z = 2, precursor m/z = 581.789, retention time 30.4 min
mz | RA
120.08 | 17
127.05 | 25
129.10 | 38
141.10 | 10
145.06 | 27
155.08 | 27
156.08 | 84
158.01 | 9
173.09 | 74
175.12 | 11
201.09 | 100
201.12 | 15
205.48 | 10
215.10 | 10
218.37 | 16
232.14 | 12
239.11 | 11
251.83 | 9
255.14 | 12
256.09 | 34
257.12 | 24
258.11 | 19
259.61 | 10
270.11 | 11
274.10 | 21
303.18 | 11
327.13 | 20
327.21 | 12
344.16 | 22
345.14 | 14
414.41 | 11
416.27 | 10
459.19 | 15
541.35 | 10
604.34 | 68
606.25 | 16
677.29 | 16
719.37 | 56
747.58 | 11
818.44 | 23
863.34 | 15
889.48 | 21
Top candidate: GSEAVDSTLGRA (firm, 99%)
Modifications: none
Backbone bonds with an ion: 7 of 11
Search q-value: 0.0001
Residues whose order the peaks leave open: G1-S2, S7-T8, G10-A12
Annotation:
127.05 → b2-H2O+
145.06 → b2+
256.09 → b3-H2O+
274.10 → b3+
303.18 → y3+
327.13 → b4-H2O+
345.14 → b4+
416.27 → y4+
604.34 → y6+
719.37 → y7+
818.44 → y8+
889.48 → y9+

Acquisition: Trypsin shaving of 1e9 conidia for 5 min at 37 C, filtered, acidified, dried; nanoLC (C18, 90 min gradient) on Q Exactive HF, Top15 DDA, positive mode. Recorded for this sample: material: conidial surface peptides (trypsin shaving); medium: potato dextrose agar. The sample was digested using trypsin. Spectra from Q Exactive HF.